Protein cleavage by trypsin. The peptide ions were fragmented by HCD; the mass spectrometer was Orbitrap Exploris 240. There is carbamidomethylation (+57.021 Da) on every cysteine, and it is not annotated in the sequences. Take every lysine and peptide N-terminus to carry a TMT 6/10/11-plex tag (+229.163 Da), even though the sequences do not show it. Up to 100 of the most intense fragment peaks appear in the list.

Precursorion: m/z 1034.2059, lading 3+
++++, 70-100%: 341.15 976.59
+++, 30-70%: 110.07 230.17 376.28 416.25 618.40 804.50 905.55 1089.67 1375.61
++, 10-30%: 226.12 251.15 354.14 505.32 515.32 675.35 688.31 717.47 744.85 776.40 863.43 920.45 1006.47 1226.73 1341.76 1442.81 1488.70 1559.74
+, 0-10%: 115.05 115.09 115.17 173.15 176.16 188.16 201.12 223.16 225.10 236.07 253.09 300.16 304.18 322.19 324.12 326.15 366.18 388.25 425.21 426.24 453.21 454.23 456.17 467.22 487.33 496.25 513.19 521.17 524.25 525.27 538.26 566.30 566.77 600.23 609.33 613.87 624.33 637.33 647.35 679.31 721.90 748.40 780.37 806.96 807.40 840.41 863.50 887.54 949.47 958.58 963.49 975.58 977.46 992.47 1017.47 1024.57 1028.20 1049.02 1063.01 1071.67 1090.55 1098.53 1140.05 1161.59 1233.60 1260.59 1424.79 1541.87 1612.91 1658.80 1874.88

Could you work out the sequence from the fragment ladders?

Precursor m/z 1034.2059 at 3+ works out to 3099.596 Da neutral mass.

In the y series, reading runs from the C-terminus and begins at water plus a proton (19.018):
y1 376.28: +357.26 = K(+229.16)
y2 505.32: +129.04 = E
y3 618.40: +113.08 = L/I
y4 717.47: +99.07 = V
y5 804.50: +87.03 = S
y6 905.55: +101.05 = T
y7 976.59: +71.04 = A
y8 1089.67: +113.08 = L/I
y9 1226.73: +137.06 = H
y10 1341.76: +115.03 = D
y11 1442.81: +101.05 = T
y12 1541.87: +99.06 = V
y13 1612.91: +71.04 = A
From the final y ion to the whole peptide (MH+): 1487.69 = an open gap

From the N-terminus, the b series, with one proton (1.007) as its origin:
b1 416.25: +415.24 = W with the terminal +229.16
b2 515.32: +99.07 = V
b3 675.35: +160.03 = C(+57.02)
b4 776.40: +101.05 = T
b5 863.43: +87.03 = S
b6 920.45: +57.02 = G
b? 1260.59: +340.14 = an open gap
b? 1375.61: +115.02 = D
b? 1488.70: +113.09 = L/I
b? 1559.74: +71.04 = A
b? 1658.80: +99.06 = V
b? 1874.88: +216.08 = tentatively D + T, or E + S, order unknown

The steps fix WVCTSG<340.14>DLAVTDHLATSVLEK, where a mass stands for residues that they leave open. L is written for L/I.

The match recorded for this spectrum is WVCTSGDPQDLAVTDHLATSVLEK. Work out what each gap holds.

DPQ weighs 340.138, for the gap of 340.14.
The whole peptide comes to 3099.595 Da, against 3099.596 measured.

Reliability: 0.99
Peak labels: 110.07 is immonium H, 201.12 is internal-VT, 223.16 is internal-HL-28, 225.10 is internal-DH-28, 226.12 is internal-PQ, 230.17 is tag ion, 251.15 is internal-HL, 253.09 is internal-DH, 300.16 is internal-DLA, 322.19 is internal-HLA, 341.15 is internal-DPQ, 354.14 is internal-TDH, 366.18 is internal-DHL, 376.28 is y1, 388.25 is a1, 416.25 is b1, 453.21 is internal-VTDH, 454.23 is internal-PQDL, 456.17 is internal-DPQD, 467.22 is internal-TDHL, 487.33 is a2, 505.32 is y2, 515.32 is b2, 525.27 is internal-PQDLA, 613.87 is y9(2+), 618.40 is y3, 624.33 is internal-PQDLAV, 647.35 is a3, 675.35 is b3, 717.47 is y4, 721.90 is y11(2+), 748.40 is a4, 776.40 is b4, 804.50 is y5, 806.96 is y13(2+), 863.43 is b5, 863.50 is y14(2+), 887.54 is y6-18, 905.55 is y6, 920.45 is b6, 958.58 is y7-18, 976.59 is y7, 1006.47 is b16(2+), 1017.47 is b7-18, 1024.57 is y17-18(2+), 1028.20 is parent-18(3+), 1063.01 is b17(2+), 1071.67 is y8-18, 1089.67 is y8, 1098.53 is b18(2+), 1140.05 is b19-18(2+), 1226.73 is y9, 1233.60 is b21-17(2+), 1260.59 is b9, 1341.76 is y10, 1375.61 is b10, 1424.79 is y11-18, 1442.81 is y11, 1488.70 is b11, 1541.87 is y12, 1559.74 is b12, 1612.91 is y13, 1658.80 is b13, 1874.88 is b15